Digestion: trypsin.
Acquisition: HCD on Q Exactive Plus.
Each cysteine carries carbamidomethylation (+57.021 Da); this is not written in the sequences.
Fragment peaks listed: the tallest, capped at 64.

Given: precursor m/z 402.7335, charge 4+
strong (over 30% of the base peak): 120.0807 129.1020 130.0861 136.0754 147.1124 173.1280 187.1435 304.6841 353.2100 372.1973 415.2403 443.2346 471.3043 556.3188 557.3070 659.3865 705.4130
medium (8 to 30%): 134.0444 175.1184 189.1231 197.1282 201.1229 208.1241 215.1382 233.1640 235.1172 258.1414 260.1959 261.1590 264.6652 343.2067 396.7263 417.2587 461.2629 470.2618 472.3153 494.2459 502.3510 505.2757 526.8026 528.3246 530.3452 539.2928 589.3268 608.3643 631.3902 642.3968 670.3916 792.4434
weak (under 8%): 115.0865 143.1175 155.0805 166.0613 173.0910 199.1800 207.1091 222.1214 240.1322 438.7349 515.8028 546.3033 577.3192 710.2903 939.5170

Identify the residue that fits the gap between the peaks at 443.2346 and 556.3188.
The residue mass of leucine or isoleucine (L/I) is 113.0841, which matches the gap of 113.0842.

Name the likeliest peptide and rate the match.
TRNAIIFSPHPRAK (firm, 99%)

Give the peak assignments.
147.1124 → y1
471.3043 → y4
608.3643 → y5
304.6841 → y5(2+)
705.4130 → y6
353.2100 → y6(2+)
792.4434 → y7
396.7263 → y7(2+)
939.5170 → y8
470.2618 → y8(2+)
526.8026 → y9(2+)
372.1973 → b3
443.2346 → b4
222.1214 → b4(2+)
556.3188 → b5
129.1020 → y1-H2O
130.0861 → y1-NH3
201.1229 → y2-NH3
539.2928 → b5-NH3
415.2403 → a4
528.3246 → a5
233.1640 → internal-IF-CO
235.1172 → internal-PH
261.1590 → internal-IF
120.0807 → immonium F

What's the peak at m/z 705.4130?
The peak at m/z 705.4130 is the ion y6, which here means the last 6 residues (PHPRAK), charge 1+.